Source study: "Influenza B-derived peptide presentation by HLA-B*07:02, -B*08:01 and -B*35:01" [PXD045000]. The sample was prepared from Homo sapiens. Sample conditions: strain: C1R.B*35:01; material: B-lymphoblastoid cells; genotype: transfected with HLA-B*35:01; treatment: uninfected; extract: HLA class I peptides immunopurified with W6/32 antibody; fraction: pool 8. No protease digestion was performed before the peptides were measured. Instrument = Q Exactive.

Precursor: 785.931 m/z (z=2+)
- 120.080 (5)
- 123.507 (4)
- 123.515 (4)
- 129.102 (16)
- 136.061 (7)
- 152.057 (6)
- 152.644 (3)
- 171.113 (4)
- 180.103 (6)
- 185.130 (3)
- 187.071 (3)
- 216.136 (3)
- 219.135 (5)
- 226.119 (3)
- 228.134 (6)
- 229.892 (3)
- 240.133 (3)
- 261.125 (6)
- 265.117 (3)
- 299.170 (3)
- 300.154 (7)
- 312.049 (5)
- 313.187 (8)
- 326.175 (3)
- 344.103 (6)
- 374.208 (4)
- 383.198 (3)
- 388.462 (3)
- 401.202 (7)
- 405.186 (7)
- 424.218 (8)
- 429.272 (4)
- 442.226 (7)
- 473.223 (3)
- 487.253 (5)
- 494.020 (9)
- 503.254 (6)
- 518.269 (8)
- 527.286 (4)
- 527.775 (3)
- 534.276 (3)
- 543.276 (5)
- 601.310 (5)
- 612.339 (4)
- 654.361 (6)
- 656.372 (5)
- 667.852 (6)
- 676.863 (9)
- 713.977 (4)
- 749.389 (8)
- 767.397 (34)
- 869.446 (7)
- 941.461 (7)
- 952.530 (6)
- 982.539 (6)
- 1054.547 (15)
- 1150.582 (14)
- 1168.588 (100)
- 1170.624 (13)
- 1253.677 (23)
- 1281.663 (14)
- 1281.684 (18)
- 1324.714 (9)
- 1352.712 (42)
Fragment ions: 219.135 = y2+ +VT, 187.071 = b2+ +GE, 300.154 = b3+ +L, 401.202 = b4+ +T, 654.361 = b6+ +PR, 941.461 = b9+ +TGE, 1054.547 = b10+ +I, 527.775 = b10++, 1168.588 = b11+ +N, 1281.684 = b12+ +I, 1352.712 = b13+ +A, 676.863 = b13++, 1253.677 = y12-H2O+, 383.198 = b4-H2O+, 1150.582 = b11-H2O+, 667.852 = b13-H2O++, 1324.714 = a13+, 171.113 = int AV, 228.134 = int IN, 299.170 = int NIA
Sequence: GELTPRTGEINIAVT (firm)
Formula: C67H115N19O24; Calculated mass: 1569.8362 Da; Share of listed intensity explained: 51%; Bonds covered: 9 of 14; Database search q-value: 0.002; Order not fixed by the main ion series: G1-E2, P5-R6, T7-E9, V14-T15